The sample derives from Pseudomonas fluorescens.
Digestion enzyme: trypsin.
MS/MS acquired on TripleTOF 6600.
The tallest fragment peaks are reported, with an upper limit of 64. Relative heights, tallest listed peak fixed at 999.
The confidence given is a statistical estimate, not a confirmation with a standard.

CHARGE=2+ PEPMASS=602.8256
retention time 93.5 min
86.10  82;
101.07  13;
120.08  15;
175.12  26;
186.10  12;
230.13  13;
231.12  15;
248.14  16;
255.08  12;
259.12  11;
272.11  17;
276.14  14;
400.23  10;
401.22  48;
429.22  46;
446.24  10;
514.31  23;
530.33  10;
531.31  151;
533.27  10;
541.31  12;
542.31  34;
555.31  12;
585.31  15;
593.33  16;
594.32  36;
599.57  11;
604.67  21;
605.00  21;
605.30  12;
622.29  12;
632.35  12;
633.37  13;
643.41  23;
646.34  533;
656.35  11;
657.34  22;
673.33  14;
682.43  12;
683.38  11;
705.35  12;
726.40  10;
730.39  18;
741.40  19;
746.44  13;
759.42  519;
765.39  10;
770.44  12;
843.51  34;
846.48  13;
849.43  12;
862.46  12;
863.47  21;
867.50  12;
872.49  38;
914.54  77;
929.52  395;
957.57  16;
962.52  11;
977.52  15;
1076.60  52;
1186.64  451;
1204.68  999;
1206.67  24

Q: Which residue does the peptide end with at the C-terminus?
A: Residue: arginine (R).

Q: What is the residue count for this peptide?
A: 10 residues.

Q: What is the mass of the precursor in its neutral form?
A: Neutral mass = 2 × (m/z − 1.00728) = 1203.637 Da.

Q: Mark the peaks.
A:
- y5+, 646.34
- y6+, 759.42
- y8+, 929.52
- y4+, 531.31
- Imm-L/I, 86.10
- y9+, 1076.60
- b4-NH3+, 429.22
- y7+, 872.49
- prec-NH3++, 594.32
- b5-NH3+, 542.31
- y1+, 175.12
- b6-NH3+, 657.34
- y6-H2O+, 741.40
- a2+, 248.14
- Imm-F, 120.08
- a1+, 101.07
- b5-H2O+, 541.31
- b6-H2O+, 656.35
- b4+, 446.24

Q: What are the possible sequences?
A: QFGLIDGWLR
Est. probability: 99%